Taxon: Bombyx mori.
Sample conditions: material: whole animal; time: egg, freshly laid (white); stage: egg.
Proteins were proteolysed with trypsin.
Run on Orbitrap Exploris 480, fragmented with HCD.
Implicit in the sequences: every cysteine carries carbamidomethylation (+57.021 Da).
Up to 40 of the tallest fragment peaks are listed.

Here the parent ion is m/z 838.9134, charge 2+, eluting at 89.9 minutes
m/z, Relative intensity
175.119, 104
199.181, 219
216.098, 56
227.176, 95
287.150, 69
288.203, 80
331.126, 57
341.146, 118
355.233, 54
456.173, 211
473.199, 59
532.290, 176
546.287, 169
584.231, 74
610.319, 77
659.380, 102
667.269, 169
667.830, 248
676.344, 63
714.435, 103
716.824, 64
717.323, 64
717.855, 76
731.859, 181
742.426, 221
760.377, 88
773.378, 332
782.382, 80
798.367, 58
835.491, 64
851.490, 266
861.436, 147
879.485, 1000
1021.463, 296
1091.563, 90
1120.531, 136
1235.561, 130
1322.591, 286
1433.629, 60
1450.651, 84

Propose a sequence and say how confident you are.
LLQSDVCSDLEELR [very strong]

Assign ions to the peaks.
175.119 (y1); 199.181 (a2); 216.098 (int QS); 227.176 (b2); 288.203 (y2); 331.126 (int QSD); 355.233 (b3); 546.287 (y4); 659.380 (y5); 716.824 (y12-H2O^2+); 717.323 (y12-NH3^2+); 861.436 (y7); 1021.463 (y8); 1120.531 (y9); 1235.561 (y10); 1322.591 (y11); 1433.629 (y12-NH3); 1450.651 (y12)

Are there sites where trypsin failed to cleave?
None present.